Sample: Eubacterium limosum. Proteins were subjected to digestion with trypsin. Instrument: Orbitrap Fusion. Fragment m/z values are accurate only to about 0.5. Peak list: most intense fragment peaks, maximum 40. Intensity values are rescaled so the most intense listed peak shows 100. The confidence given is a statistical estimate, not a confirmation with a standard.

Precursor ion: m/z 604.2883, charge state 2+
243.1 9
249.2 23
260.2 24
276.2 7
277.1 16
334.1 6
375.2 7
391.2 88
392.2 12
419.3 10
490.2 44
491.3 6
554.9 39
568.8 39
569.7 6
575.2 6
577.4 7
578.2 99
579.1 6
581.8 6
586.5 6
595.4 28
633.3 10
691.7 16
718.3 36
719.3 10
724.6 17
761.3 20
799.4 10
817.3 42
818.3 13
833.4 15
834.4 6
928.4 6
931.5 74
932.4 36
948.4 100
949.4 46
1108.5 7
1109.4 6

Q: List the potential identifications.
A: VC(cam)DDLDVPFK (0.99)

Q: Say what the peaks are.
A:
  260.2 b2
  276.2 y2-H2O
  277.1 y2-NH3
  375.2 b3
  391.2 y3
  392.2 y3 isotope
  490.2 y4
  491.3 y4 isotope
  554.9 y9^2+
  575.2 a5
  595.4 prec-H2O^2+
  718.3 y6 or b6
  799.4 b7-H2O
  817.3 b7
  818.3 b7 isotope
  833.4 y7
  834.4 y7 isotope
  948.4 y8
  949.4 y8 isotope
  1108.5 y9
  1109.4 y9 isotope

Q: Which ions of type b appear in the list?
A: b2, b3 and b7.

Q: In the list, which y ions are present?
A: y3, y4, y7, y8 and y9.

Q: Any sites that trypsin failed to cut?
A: The peptide contains none.